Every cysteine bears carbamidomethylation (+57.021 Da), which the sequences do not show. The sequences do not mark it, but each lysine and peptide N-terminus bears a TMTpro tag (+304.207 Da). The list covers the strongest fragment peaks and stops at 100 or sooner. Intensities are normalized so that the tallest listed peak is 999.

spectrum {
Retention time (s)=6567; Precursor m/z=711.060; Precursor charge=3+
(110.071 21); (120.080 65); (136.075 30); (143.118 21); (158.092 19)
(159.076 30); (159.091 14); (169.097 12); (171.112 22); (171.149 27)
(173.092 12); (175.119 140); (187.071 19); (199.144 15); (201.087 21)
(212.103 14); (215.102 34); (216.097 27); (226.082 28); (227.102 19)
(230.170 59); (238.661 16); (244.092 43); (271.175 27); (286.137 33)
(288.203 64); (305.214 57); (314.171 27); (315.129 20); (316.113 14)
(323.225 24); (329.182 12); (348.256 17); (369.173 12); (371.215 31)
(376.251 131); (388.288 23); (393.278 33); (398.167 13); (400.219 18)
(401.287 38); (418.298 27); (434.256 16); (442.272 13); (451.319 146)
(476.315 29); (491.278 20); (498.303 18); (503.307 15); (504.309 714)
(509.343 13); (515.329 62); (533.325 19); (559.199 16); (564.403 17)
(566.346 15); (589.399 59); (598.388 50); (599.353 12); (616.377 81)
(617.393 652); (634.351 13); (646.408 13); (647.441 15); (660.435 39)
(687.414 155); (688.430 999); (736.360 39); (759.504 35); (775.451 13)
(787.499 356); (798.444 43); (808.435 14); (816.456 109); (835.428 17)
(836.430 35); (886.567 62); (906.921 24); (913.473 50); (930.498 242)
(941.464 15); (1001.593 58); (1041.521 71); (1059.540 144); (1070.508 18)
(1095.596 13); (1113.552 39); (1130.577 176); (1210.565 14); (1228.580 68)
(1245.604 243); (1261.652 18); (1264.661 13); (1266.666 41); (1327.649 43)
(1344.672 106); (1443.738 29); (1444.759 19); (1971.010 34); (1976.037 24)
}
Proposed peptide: AQIAVVDAENEATNLLR
Confidence in the match: 99%
Could also be: none close
Modified residues: only the fixed ones; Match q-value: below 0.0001; Organism: Mus musculus; Measured neutral mass: 2130.158 Da
Peak annotations: 143.12 internal-AV-CO | 158.09 y1-NH3+ | 159.08 internal-DA-CO | 171.11 internal-AV | 171.15 internal-VV-CO | 173.09 internal-AT | 175.12 y1+ | 187.07 internal-DA | 199.14 internal-VV | 201.09 internal-AE | 215.10 internal-VD | 216.10 internal-TN | 226.08 internal-EN-H2O | 244.09 internal-EN | 271.18 y2-NH3+ | 286.14 internal-VDA | 288.20 y2+ | 305.21 intact tag | 314.17 internal-VVD | 315.13 internal-AEN | 316.11 internal-DAE | 329.18 internal-TNL | 348.26 a1+ | 376.25 b1+ | 400.22 y7-NH3++ | 401.29 y3+ | 476.32 a2+ | 498.30 y4-NH3+ | 504.31 b2+ | 515.33 y4+ | 589.40 a3+ | 599.35 y5-NH3+ | 616.38 y5+ | 617.39 b3+ | 660.44 a4+ | 687.41 y6+ | 688.43 b4+ | 759.50 a5+ | 787.50 b5+ | 798.44 y7-H2O+ | 816.46 y7+ | 886.57 b6+ | 913.47 y8-NH3+ | 930.50 y8+ | 1001.59 b7+ | 1041.52 y9-H2O+ | 1059.54 y9+ | 1113.55 y10-NH3+ | 1130.58 y10+ | 1228.58 y11-NH3+ | 1245.60 y11+ | 1327.65 y12-NH3+ | 1344.67 y12+ | 1443.74 y13+ | 1444.76 b11+

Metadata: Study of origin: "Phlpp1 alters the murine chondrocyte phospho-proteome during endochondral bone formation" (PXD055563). The sample under study is from Mus musculus. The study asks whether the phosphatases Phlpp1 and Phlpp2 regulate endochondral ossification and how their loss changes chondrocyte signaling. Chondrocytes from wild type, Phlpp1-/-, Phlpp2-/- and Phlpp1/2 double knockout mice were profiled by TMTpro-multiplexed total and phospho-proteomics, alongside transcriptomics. For digestion, trypsin was used. Spectra from Orbitrap Fusion Lumos.